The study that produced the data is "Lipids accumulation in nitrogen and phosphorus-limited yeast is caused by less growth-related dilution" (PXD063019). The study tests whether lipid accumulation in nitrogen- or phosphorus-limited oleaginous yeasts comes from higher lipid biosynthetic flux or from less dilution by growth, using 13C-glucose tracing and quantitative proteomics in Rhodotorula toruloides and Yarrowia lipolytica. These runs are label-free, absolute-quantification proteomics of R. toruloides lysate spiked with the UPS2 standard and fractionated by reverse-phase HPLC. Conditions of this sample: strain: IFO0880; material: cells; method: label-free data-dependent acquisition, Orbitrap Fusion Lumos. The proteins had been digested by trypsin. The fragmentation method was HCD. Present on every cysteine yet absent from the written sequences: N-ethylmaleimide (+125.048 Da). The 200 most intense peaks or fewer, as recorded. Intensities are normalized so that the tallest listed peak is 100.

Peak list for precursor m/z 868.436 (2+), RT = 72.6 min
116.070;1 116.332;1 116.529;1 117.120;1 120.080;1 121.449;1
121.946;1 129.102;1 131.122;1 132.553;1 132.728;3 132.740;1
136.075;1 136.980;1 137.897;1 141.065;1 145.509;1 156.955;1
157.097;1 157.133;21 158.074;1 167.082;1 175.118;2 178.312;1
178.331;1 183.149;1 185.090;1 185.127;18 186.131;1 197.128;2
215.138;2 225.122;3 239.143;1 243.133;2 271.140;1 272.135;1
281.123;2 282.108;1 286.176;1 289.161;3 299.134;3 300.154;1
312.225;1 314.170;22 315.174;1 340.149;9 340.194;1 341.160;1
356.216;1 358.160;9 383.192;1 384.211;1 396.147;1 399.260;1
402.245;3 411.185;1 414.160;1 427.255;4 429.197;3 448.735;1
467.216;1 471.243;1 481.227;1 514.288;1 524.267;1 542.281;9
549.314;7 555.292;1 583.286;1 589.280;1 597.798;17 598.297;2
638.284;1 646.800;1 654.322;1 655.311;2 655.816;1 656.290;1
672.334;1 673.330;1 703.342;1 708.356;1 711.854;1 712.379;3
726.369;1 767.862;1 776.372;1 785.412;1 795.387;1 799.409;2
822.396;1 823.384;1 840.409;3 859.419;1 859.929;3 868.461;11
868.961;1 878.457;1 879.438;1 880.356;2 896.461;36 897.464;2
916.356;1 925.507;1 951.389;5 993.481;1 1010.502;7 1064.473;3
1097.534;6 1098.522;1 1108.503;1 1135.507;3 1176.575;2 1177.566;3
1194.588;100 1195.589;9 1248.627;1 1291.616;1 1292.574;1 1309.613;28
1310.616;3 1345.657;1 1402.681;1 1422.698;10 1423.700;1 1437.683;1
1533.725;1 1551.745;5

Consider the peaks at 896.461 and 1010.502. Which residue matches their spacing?
The residue matching the gap of 114.041 is asparagine (N), residue mass 114.043.

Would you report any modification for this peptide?
No modifications to list.

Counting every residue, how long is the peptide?
A total of 15 residues.

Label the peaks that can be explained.
y10 = 1194.588, y7 = 896.461, y11 = 1309.613, b3 = 314.170, a2 = 157.133, b2 = 185.127, y10++ = 597.798, y12 = 1422.698, internal-ELD-H2O = 340.149, internal-ELD = 358.160, b5 = 542.281, y10 isotope = 1195.589, y8 = 1010.502, y4 = 549.314, y9 = 1097.534, y13 = 1551.745, b4 = 427.255, internal-IE-H2O = 225.122, y3 = 402.245, internal-PSN = 299.134, precursor-NH3++ = 859.929, y2 = 289.161, y5 = 712.379, y10-NH3 = 1177.566, b8 = 840.409, y11 isotope = 1310.616, internal-IE = 243.133, y10-H2O = 1176.575, y11++ = 655.311, internal-PSN-H2O = 281.123, y1 = 175.118, y6 = 799.409, internal-IE-CO = 215.138, y7 isotope = 897.464, y10++ isotope = 598.297, internal-PS = 185.090, y7-NH3 = 879.438, internal-IELD = 471.243, b8-H2O = 822.396, a4 = 399.260, y13-H2O = 1533.725, imm. F = 120.080, y12++ = 711.854, y13++ = 776.372, a5 = 514.288, y7++ = 448.735, b7 = 726.369, internal-IEL = 356.216, b8-NH3 = 823.384, y13-NH3++ = 767.862, a3 = 286.176, internal-DPSN = 414.160, y10-NH3++ = 589.280, y7-H2O = 878.457, y12 isotope = 1423.700, b5-H2O = 524.267, b3 isotope = 315.174, y8-NH3 = 993.481, imm. Y = 136.075, b7-H2O = 708.356, y11-NH3++ = 646.800, internal-PS-H2O = 167.082, internal-PS-CO = 157.097, y11++ isotope = 655.816, y2-NH3 = 272.135, y12-NH3++ = 703.342, b2 isotope = 186.131

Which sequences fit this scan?
AIELDPSNPSYFLNR
Confidence in the match: 99%

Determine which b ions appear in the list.
b2, b3, b4, b5, b7 and b8.